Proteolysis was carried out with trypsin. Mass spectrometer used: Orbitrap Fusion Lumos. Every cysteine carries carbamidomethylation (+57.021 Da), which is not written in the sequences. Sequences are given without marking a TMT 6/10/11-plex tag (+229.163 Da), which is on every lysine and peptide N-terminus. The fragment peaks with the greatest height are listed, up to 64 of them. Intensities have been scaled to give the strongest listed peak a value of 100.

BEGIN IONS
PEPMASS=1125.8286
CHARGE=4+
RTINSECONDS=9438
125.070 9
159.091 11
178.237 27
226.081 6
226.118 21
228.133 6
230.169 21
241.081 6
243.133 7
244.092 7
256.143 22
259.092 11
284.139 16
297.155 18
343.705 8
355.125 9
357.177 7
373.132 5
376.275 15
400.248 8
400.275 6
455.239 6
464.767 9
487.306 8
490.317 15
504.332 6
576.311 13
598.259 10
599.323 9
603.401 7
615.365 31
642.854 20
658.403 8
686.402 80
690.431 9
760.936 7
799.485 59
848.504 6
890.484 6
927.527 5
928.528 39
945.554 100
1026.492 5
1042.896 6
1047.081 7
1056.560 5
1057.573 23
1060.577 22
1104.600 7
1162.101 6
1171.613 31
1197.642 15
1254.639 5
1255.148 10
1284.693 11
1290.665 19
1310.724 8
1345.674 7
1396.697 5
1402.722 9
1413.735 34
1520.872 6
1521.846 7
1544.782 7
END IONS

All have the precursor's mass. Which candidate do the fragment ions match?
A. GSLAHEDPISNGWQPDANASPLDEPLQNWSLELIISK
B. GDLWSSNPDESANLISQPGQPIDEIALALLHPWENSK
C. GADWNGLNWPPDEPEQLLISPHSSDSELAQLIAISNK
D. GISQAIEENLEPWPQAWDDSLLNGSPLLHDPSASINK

D, that is, GISQAIEENLEPWPQAWDDSLLNGSPLLHDPSASINK. Matched b and y ions stand at 2 for A, 2 for B, 3 for C and 24 for D.

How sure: very strong
Ions assigned:
945.554  y_7
686.402  b_5
799.485  b_6
928.528  b_7
1413.735  b_11
1171.613  b_9
615.365  b_4
1057.573  b_8
1060.577  y_8
256.143  int PW-CO
226.118  int PQ
230.169  tag ion
297.155  int PQA
284.139  int PW
490.317  y_2
1197.642  y_9
376.275  y_1
576.311  int PLLHD
259.092  int EE
1284.693  b_10
159.091  immonium W
598.259  int PQAWD
1255.148  y_21 2+ iso1
464.767  y_7-NH3 2+
690.431  y_4
355.125  int EEN-H2O
1402.722  y_24 2+
599.323  y_9 2+
1310.724  y_10
658.403  a_5
487.306  b_3
244.092  int EN
760.936  y_12 2+
357.177  int ENL
243.133  int IE
603.401  y_3
1345.674  y_23-NH3 2+
400.275  b_2
228.133  int NL
226.081  int EN-H2O
241.081  int EE-H2O
1520.872  y_12
848.504  y_6
1254.639  y_21 2+
373.132  int EEN